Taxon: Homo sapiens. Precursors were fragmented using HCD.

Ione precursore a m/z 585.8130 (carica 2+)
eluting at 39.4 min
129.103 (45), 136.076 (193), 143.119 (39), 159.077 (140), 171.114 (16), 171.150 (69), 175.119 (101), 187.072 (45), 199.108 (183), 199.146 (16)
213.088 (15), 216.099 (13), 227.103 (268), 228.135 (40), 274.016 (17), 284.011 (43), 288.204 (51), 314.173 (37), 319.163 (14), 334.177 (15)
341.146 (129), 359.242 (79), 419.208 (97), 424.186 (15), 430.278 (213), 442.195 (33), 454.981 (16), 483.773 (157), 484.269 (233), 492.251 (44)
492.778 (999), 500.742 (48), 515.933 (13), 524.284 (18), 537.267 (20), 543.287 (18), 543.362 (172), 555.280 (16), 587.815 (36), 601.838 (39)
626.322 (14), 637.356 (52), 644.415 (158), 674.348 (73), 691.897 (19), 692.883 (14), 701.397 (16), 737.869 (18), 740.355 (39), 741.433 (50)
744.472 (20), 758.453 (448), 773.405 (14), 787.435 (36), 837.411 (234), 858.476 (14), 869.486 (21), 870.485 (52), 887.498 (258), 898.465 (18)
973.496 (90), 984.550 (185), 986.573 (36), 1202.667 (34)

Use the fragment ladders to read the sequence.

Since the precursor at m/z 585.8130 has charge 2+, its neutral mass is 1169.611 Da.

y-ion ladder, read starting at the C-terminus, from H2O plus a proton (19.018):
y1 175.119: +156.101 = R
y2 288.204: +113.085 = L/I
y3 359.242: +71.038 = A
y4 430.278: +71.036 = A
y5 543.362: +113.084 = L/I
y6 644.415: +101.053 = T
y7 758.453: +114.038 = N
y8 887.498: +129.045 = E
y9 984.550: +97.052 = P
Step from the last y ion to MH+: 186.07 = a gap that could be W, or A + D, or E + G

These steps get as far as <186.07>PENTLAALR, leaving the gaps open. Leu and Ile weigh the same, so both are written L.

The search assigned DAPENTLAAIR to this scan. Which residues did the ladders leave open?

186.07 = DA (calculated 186.064)
Calculated mass 1169.604 Da; observed 1169.611 Da.

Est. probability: 99%
Assigned peaks: 175.119 = y1, 288.204 = y2, 359.242 = y3, 430.278 = y4, 543.362 = y5, 644.415 = y6, 758.453 = y7, 887.498 = y8, 984.550 = y9, 492.778 = y9²⁺, 187.072 = b2, 741.433 = y7-NH3, 869.486 = y8-H2O, 483.773 = y9-H2O²⁺, 484.269 = y9-NH3²⁺, 159.077 = a2, 199.108 = int(PE-CO), 216.099 = int(NT), 227.103 = int(PE), 341.146 = int(PEN), 442.195 = int(PENT), 555.280 = int(PENTL)